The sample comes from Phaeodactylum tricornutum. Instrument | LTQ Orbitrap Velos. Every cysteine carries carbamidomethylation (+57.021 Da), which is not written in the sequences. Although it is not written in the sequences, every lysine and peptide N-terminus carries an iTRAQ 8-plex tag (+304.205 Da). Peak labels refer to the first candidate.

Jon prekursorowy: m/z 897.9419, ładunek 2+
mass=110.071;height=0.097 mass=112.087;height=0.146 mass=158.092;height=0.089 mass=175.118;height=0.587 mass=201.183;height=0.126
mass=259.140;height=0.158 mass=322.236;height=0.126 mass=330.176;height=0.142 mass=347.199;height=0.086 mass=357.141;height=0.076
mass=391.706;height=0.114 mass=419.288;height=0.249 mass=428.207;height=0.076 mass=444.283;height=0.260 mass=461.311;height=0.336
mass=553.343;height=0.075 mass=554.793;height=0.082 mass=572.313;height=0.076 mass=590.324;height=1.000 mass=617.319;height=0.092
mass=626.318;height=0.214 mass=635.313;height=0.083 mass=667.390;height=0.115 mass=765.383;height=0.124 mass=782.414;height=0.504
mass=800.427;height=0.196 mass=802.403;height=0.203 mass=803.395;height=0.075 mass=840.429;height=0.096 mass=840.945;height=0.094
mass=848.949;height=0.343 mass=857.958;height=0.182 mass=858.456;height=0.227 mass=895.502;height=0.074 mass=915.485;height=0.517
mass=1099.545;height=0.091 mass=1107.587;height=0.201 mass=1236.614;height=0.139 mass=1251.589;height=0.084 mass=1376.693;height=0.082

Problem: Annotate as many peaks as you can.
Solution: 110.071 is Imm-H, 112.087 is Imm-R-NH3, 158.092 is y1-NH3, 175.118 is y1, 259.140 is y2-NH3, 330.176 is y3-NH3, 347.199 is y3, 357.141 is int. PDSG, 461.311 is b1, 572.313 is y6-H2O, 590.324 is y6, 626.318 is b9-H3PO4++, 667.390 is b3-H3PO4, 782.414 is b4-H3PO4, 802.403 is y8, 803.395 is y8 isotope, 848.949 is precursor-H3PO4++, 895.502 is b5-H3PO4, 915.485 is y9, 1107.587 is b7-H3PO4

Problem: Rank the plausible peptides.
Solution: RHS[Phospho]DLPDSGVATR
Chance of being right: 99%
Could also be: none found

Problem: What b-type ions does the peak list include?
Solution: b1.

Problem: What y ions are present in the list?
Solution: y1, y3, y6, y8 and y9.

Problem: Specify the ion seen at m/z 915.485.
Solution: The ion y9 accounts for m/z 915.485: the last 9 residues (LPDSGVATR), charge 1+.